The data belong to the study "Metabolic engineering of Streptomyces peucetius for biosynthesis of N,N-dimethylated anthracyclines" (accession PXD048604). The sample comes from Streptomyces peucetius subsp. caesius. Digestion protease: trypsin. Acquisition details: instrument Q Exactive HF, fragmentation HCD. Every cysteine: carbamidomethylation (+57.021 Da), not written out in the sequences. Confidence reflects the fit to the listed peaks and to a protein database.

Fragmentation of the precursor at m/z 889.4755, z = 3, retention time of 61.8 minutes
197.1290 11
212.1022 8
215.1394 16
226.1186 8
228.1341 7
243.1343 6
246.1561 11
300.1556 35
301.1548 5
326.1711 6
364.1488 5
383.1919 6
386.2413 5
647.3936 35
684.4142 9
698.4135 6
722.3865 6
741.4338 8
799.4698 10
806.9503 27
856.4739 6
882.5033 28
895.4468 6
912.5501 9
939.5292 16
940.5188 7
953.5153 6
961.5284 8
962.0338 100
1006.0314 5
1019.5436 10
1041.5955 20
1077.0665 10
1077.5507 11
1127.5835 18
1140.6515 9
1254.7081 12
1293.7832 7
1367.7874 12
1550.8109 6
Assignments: 1293.7832 (y13); 647.3936 (y13^2); 806.9503 (y16^2 +GFD); 856.4739 (y17^2 +V); 962.0338 (y19^2 +PN); 1019.5436 (y20^2 +D); 1077.0665 (y21^2 +D); 1127.5835 (y22^2 +T); 300.1556 (b3 +GIE); 953.5153 (y19-NH3^2); 197.1290 (int(IT-H2O)); 212.1022 (int(PN)); 215.1394 (int(IT)); 228.1341 (int(VGA)); 243.1343 (int(IE))
Possible peptides:
1) GIEITDDPNVGFDGANVALLVGARPR | high
Formula: C116H188N34O38
Explained intensity: 56%
Bond coverage: 8 of 25
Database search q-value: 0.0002
Protein: Malate dehydrogenase (mdh, A0ABY6IAB7)
Residues whose order the peaks leave open: G1-E3, P8-N9, G11-D13, G14-R26